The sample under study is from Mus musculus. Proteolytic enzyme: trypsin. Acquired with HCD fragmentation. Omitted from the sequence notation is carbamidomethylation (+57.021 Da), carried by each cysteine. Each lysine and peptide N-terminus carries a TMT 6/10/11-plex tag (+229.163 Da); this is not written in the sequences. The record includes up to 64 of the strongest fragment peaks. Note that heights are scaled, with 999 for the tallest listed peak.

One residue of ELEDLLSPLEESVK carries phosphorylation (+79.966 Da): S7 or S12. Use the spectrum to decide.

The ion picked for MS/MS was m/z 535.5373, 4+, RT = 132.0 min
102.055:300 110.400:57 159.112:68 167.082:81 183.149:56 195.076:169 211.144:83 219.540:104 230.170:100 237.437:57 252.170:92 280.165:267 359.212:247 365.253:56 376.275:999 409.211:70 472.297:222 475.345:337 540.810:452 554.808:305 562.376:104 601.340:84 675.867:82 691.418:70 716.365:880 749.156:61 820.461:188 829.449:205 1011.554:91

The assignment to S7 agrees with y(3) at 562.376, y(4) at 691.418 and y(5) at 820.461, while the assignment to S12 does not. The location is S7: ELEDLLS(+79.97)PLEESVK.

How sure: 99%
Interpreted peaks: y(1) (376.275); b(4) (716.365); y(2) (475.345); E immonium (102.055); b(1) (359.212); b(2) (472.297); b(5) (829.449); y(5) (820.461); y(3) (562.376); whole tag (230.170); b(7)-H3PO4 (1011.554); b(3) (601.340); int PL (211.144); y(4) (691.418); int PL-CO (183.149)